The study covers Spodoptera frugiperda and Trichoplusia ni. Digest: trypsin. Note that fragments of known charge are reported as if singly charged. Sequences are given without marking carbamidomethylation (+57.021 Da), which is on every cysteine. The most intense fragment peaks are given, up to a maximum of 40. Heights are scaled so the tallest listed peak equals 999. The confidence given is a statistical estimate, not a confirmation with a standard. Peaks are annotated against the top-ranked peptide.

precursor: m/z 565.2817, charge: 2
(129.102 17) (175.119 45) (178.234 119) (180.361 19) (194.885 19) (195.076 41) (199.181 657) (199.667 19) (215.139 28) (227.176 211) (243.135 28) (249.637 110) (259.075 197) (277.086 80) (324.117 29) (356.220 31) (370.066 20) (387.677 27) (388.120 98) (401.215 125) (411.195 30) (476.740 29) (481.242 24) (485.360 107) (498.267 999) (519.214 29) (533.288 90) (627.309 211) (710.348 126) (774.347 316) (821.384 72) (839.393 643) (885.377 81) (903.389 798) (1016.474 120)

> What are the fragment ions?
175.119: y1, 199.181: a2, 215.139: IE-CO internal, 227.176: b2, 243.135: IE internal, 249.637: y4^2, 259.075: EM(ox)-H2O internal, 277.086: EM(ox) internal, 356.220: b3, 387.677: y6^2, 401.215: y3, 481.242: y4-NH3, 498.267: y4, 519.214: IEM(ox)E internal, 627.309: y5, 710.348: y6-CH4SO, 774.347: y6, 839.393: y7-CH4SO, 885.377: y7-H2O, 903.389: y7, 1016.474: y8

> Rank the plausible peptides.
LIEM(ox)EPPER (very strong)

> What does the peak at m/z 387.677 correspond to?
The signal at m/z 387.677 is annotated y6^2: the last 6 residues (MEPPER), charge 2+.

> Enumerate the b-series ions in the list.
b2 and b3.

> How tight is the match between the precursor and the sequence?
The m/z should be 565.2815 in theory, so the error is +0.3 ppm.